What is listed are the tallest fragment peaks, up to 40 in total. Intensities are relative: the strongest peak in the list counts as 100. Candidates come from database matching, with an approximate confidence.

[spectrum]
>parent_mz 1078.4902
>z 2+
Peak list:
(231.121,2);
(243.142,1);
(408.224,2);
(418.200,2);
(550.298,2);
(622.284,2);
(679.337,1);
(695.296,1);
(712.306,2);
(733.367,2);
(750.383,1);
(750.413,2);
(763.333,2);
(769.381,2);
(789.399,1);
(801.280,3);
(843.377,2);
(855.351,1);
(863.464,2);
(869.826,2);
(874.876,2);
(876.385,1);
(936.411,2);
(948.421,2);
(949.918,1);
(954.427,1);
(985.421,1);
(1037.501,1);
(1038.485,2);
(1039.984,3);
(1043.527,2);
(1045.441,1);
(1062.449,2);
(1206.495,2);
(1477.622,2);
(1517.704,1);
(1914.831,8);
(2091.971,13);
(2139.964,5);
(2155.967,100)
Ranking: {"NKHM[+15.9949]NADTDYSIAEAAFNK": 0.90}
PTMs: oxidation on M4; Calculated monoisotopic mass: 2154.9640 Da; Error: +0.8 ppm; Neutral mass: 2154.966 Da; Order not fixed by the main ion series: N1-K2, H3-A6, D7-Y10, N18-K19
Labelled peaks:
243.142 b(2)
408.224 y(3)
550.298 y(5)
679.337 y(6)
695.296 b(6)-NH3
712.306 b(6)
750.383 y(7)
863.464 y(8)
874.876 b(16)++
948.421 b(17)++
1206.495 b(10)
1477.622 b(13)
2155.967 prec

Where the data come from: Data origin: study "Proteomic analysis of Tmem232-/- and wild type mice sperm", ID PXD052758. Sampled organism(s): Mus musculus. Recorded for this sample: material: sperm from caudal epididymis; time: 8 weeks old; multiplexed genotypes: Tmem232 knockout and wild type. enzyme=trypsin. Which instrument? timsTOF Pro. The software merged each recognised isotope cluster into one peak at charge 1.